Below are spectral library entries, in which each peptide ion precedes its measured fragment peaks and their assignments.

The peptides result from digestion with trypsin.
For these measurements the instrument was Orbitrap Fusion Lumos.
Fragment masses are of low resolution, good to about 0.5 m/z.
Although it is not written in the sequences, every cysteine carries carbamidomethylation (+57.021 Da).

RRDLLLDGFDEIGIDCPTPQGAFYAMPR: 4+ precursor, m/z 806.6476
226.2	46	?
272.3	50	y2
441.9	117	b7++
474.4	102	y4
512.3	48	?
560.6	57	?
569.4	173	y10++
570.1	206	?
601.6	156	b10++
610.8	62	?
631.1	126	?
637.5	138	y5 or b5-NH3
660.4	49	?
666.1	185	b11++
668.1	89	?
669.4	52	?
671.4	96	?
681.5	54	?
696.6	90	b18+++
702.2	85	?
708.5	61	?
713.6	87	?
722.7	180	b12++
728.7	80	?
732.5	54	?
741.6	63	?
750.8	471	b13++
757.5	57	?
767.7	127	b6
771.5	61	?
784.5	260	y6
789.4	89	?
791.2	58	?
793.8	112	?
802.2	113	?
815.9	84	?
819.6	65	?
822.7	54	?
829.5	46	?
836.5	50	?
841.6	75	?
844.6	62	?
855.7	137	?
865.3	999	b15++
868.6	71	?
879.6	69	?
882.6	184	b7
890.7	65	?
899.5	130	?
900.2	206	?
906.3	50	?
912.5	489	y8
913.5	96	y8 M+1
915.7	57	?
920.6	91	?
923.6	61	?
927.6	48	?
931.3	162	?
936.8	71	?
945.3	679	b16++
957.7	74	?
966.7	59	?
971.7	98	?
980.6	62	?
990.7	49	?
993.7	83	b17++
997.7	58	?
1001.4	51	?
1009.3	75	?
1012.7	72	?
1021.8	296	?
1022.7	103	?
1026.5	56	?
1030.3	224	?
1035.3	338	b18-H2O++
1040.6	192	y9
1044.3	526	b18++
1052.1	103	?
1058.8	69	?
1071.7	51	?
1085.6	58	?
1089.9	52	?
1094.7	56	?
1102.4	74	?
1110.6	49	?
1120.7	98	y10-NH3
1137.6	988	y10
1162.7	84	y21-H2O++
1184.8	95	?
1201.7	64	b10
1206.8	54	?
1220.8	124	?
1238.6	57	y11
1253.9	45	?
1260.7	175	?
1294.8	58	?
1298.7	50	?
1317.7	47	y12-H2O
1335.8	80	y12
1471.9	66	?
Confidence: very strong, 99%

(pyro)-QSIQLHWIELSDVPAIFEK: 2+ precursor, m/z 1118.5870
258.1	81	?
276.3	70	y2
282.2	96	?
401.3	99	?
423.3	351	y3
429.3	135	?
440.2	186	b4
497.3	75	?
536.4	117	y4
553.3	115	b5
558.4	137	?
616.6	91	b10++
662.4	244	a6
679.4	79	?
690.4	484	b6
704.4	638	y6
710.2	95	?
713.9	75	?
792.7	85	?
803.6	232	y7
817.4	81	?
819.6	97	?
823.8	72	?
825.8	92	?
829.6	76	?
832.5	130	?
842.6	229	y14++
848.6	147	?
857.5	96	?
859.6	87	?
872.7	78	?
876.5	444	b7
881.4	149	?
885.8	83	?
909.1	90	?
918.5	182	y8
925.4	71	?
929.1	81	?
937.9	123	?
940.5	138	?
942.4	82	?
948.6	89	?
962.0	123	?
970.4	78	?
973.6	103	?
980.6	168	?
989.5	444	b8
993.5	78	?
998.5	103	?
1002.4	90	?
1005.6	216	y9
1009.5	72	?
1026.5	142	?
1032.5	103	?
1039.4	73	?
1043.8	73	?
1047.6	89	?
1053.6	106	?
1057.4	89	?
1063.0	75	y18++
1068.8	92	?
1078.9	450	?
1091.6	105	?
1096.6	129	?
1100.6	148	b9-H2O or y10-H2O
1109.9	164	precursor-H2O++
1140.7	81	?
1148.8	78	?
1153.6	94	?
1163.8	81	?
1174.6	91	?
1182.6	134	?
1231.7	374	b10
1247.7	357	y11
1261.6	95	?
1267.6	79	?
1276.2	74	?
1300.7	130	b11-H2O
1303.3	90	?
1318.8	104	b11
1324.7	439	?
1337.6	72	?
1360.9	413	y12
1382.0	72	?
1409.8	75	?
1415.6	130	?
1425.8	208	?
1433.8	999	b12
1504.9	91	a13
1514.8	84	b13-H2O
1520.7	82	?
1532.8	841	b13
1538.8	85	?
1546.9	403	y13
1592.0	72	?
1607.8	72	?
1635.9	706	?
1683.9	181	y14
1700.9	246	b15
1814.0	98	b16
Confidence: very strong, 99%

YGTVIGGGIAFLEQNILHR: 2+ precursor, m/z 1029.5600
175.1	27	y1
304.2	59	b3-H2O
312.2	47	y2
322.1	69	b3
375.2	54	?
393.3	50	a4
403.2	88	b4-H2O
421.2	58	b4
425.4	53	y3
460.2	25	?
489.3	31	?
506.3	57	a5
516.3	29	b5-H2O
534.4	24	b5
573.4	29	b6-H2O
601.4	23	?
605.6	23	?
641.5	25	?
652.4	37	y5
669.5	24	?
677.5	27	?
687.4	59	b8-H2O
705.3	27	?
734.5	23	?
742.5	22	?
754.8	25	?
762.9	81	y14++
780.5	82	y6
790.5	32	a9
800.6	37	b9-H2O
809.6	27	?
811.5	30	?
819.7	97	y15++
835.6	25	?
842.6	33	?
868.9	25	?
869.6	41	?
871.6	32	b10-H2O
873.5	29	?
880.5	24	?
884.5	25	?
889.5	30	b10
909.5	144	y7
919.8	30	?
930.6	24	?
941.6	25	?
948.6	41	?
955.6	29	?
959.5	23	?
967.3	33	?
970.6	29	?
984.7	33	?
989.6	29	?
997.7	34	?
1000.6	26	?
1007.4	27	?
1012.8	32	?
1015.6	23	?
1017.5	37	?
1021.0	69	?
1022.6	172	y8
1036.7	29	b11
1042.6	24	?
1070.7	27	?
1100.8	28	?
1113.8	27	?
1131.7	35	b12-H2O
1141.8	30	?
1152.7	32	y9-NH3
1163.6	42	?
1169.7	258	y9
1185.7	24	?
1190.6	22	?
1192.7	38	?
1195.6	30	?
1201.6	24	?
1210.9	24	?
1213.8	33	?
1223.7	39	y10-NH3
1240.8	472	y10
1261.7	30	?
1271.8	28	?
1277.8	56	?
1311.9	23	?
1353.8	119	y11
1356.0	27	?
1382.4	23	?
1399.8	26	?
1404.1	23	?
1410.8	144	y12
1414.8	30	?
1450.8	29	y13-NH3
1467.9	284	y13
1486.0	30	?
1488.0	129	?
1506.9	58	y14-H2O
1524.9	999	y14
1620.0	27	y15-H2O
1638.0	378	y15
1669.9	31	?
Confidence: very strong, 99%

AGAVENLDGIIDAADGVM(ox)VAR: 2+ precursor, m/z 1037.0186
200.2	105	b3
271.2	136	a4
299.3	81	b4
329.2	77	?
343.2	80	?
357.3	81	?
383.3	73	?
400.3	77	a5
426.3	92	?
428.3	121	b5
454.2	82	?
456.3	78	?
485.3	64	?
492.3	82	y4
496.3	88	?
511.3	77	?
525.3	240	b6-NH3
527.4	66	?
539.3	86	?
542.4	84	b6
556.3	81	?
565.4	68	?
584.4	369	?
610.3	135	?
627.4	75	a7
638.4	157	b7-NH3
642.5	89	?
648.4	331	y6
655.4	182	b7
699.5	144	?
711.4	73	?
723.4	101	?
726.5	64	?
753.4	99	b8-NH3
756.5	69	?
763.4	175	y7
770.5	203	b8
782.6	65	?
810.5	90	b9-NH3
812.6	72	?
827.4	141	b9
834.5	204	y8
838.5	71	?
841.5	321	?
852.5	64	?
877.6	68	?
885.5	82	?
894.6	70	?
905.5	426	y9
912.5	119	a10
923.5	135	b10-NH3
929.6	100	?
938.5	65	?
940.5	122	b10
956.6	433	?
974.6	92	?
985.6	81	?
994.6	69	?
997.6	73	?
1002.6	79	y10-H2O
1010.5	84	?
1014.6	98	?
1020.6	630	y10
1028.5	99	?
1030.6	77	?
1042.6	84	?
1053.7	67	b11
1069.6	751	?
1085.6	107	?
1096.6	70	?
1115.8	126	?
1124.8	70	?
1127.6	95	?
1133.6	999	y11
1143.7	76	?
1154.7	71	?
1182.8	171	?
1184.6	73	?
1239.7	646	b13
1246.7	217	y12
1256.8	80	?
1285.6	95	?
1303.7	710	y13
1312.7	86	?
1336.8	76	?
1354.8	790	?
1400.8	123	y14-H2O
1403.8	82	?
1418.8	834	y14
1441.9	78	?
1467.9	249	?
1513.8	67	y15-H2O
1531.8	262	y15
1581.9	284	b17
1627.9	93	y16-H2O
1646.0	247	y16
1692.9	75	?
1710.9	188	b18-H2O
1756.9	81	y17-H2O
1774.9	202	y17
Confidence: very strong, 99%

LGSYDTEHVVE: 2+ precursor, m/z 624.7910
171.1	178	b2
173.2	141	?
175.3	126	?
223.2	138	?
229.2	179	y2-H2O
247.3	134	y2
258.2	162	b3
393.3	127	?
443.4	219	?
452.4	189	?
467.3	129	?
483.3	286	y4
487.7	181	?
502.4	179	?
518.5	296	?
530.3	157	?
535.4	119	?
537.4	150	?
548.3	117	?
553.4	166	?
562.5	128	?
566.3	172	?
570.6	206	?
579.4	158	?
582.3	296	?
585.5	144	?
588.5	136	?
596.3	163	?
598.3	192	?
601.5	526	?
603.7	137	?
607.4	201	?
610.2	307	?
612.3	149	y5
615.4	195	?
616.1	350	precursor-H2O++
618.4	312	?
619.4	358	?
635.5	229	?
651.4	147	?
666.4	225	?
669.5	190	?
681.4	193	?
685.0	266	?
690.5	151	?
702.4	134	?
713.4	228	y6
723.4	321	?
730.4	173	?
733.4	372	?
736.4	210	?
745.3	224	?
754.4	182	?
766.5	166	?
776.5	125	?
779.4	261	?
790.4	245	?
791.5	513	?
799.5	234	?
806.6	182	?
810.5	119	?
814.5	224	?
822.5	166	?
825.5	130	?
828.4	610	y7
832.4	348	?
836.5	173	?
844.4	236	?
847.6	186	?
855.5	179	?
857.5	135	?
861.5	160	?
869.6	134	?
871.5	200	?
875.4	121	?
878.5	235	?
882.5	122	?
885.4	178	b8-H2O
889.5	493	?
903.4	449	b8
905.5	224	?
906.5	722	?
919.5	134	?
931.5	263	?
937.4	240	?
974.5	173	?
976.5	129	?
983.5	292	?
988.5	246	?
990.5	397	?
991.5	150	y8
994.5	135	?
1002.5	343	b9
1019.6	391	?
1030.6	117	?
1047.5	377	?
1078.5	436	y9
1101.6	145	b10
1117.5	143	y10-H2O
1135.5	999	y10
Confidence: very strong, 99%